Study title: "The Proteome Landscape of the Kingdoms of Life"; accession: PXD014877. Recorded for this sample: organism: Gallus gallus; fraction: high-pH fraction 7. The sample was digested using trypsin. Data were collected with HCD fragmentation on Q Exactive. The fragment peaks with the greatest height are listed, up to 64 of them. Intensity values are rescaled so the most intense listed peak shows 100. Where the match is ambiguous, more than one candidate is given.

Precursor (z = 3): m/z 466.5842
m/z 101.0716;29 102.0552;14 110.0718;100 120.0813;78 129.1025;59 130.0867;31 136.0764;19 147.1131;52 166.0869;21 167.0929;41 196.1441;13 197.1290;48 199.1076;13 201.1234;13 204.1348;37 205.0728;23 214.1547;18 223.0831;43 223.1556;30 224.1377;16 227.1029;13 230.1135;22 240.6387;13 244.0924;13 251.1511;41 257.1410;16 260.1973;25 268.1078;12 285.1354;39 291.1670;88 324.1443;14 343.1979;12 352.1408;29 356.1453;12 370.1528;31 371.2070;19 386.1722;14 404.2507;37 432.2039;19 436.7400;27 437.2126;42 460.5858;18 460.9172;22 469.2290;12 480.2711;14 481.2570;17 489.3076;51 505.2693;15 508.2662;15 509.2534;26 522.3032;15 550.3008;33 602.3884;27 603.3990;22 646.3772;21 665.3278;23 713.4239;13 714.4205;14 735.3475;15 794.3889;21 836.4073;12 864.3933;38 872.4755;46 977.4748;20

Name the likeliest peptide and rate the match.
QLFHPEQ[Deamidated]LISGK
Conf.: 0.98

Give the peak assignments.
101.0716: a1, 102.0552: imm(E), 110.0718: imm(H), 120.0813: imm(F), 129.1025: y1-H2O, 130.0867: y1-NH3, 147.1131: y1, 199.1076: int PE-CO, 201.1234: int IS, 204.1348: y2, 214.1547: a2, 224.1377: b2-H2O, 227.1029: int PE, 257.1410: int FH-CO, 285.1354: int FH, 291.1670: y3, 356.1453: int PEQ[Deamidated], 371.2070: b3-H2O, 404.2507: y4, 432.2039: b7-H2O^2, 436.7400: y8^2, 460.5858: precursor-H2O^3, 460.9172: precursor-H2O^3 isotope, 469.2290: int PEQ[Deamidated]L, 505.2693: y9^2, 508.2662: b4-H2O, 509.2534: b4-NH3, 646.3772: y6, 735.3475: b6-NH3, 864.3933: b7-NH3, 872.4755: y8, 977.4748: b8-NH3

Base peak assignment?
At m/z 110.0718: imm(H), corresponding to the immonium ion of histidine.

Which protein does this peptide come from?
Tubulin alpha-2 chain (TUBA2, B9DGT7, Arabidopsis thaliana), residues 85 to 96; number of other genes with the same peptide: 37.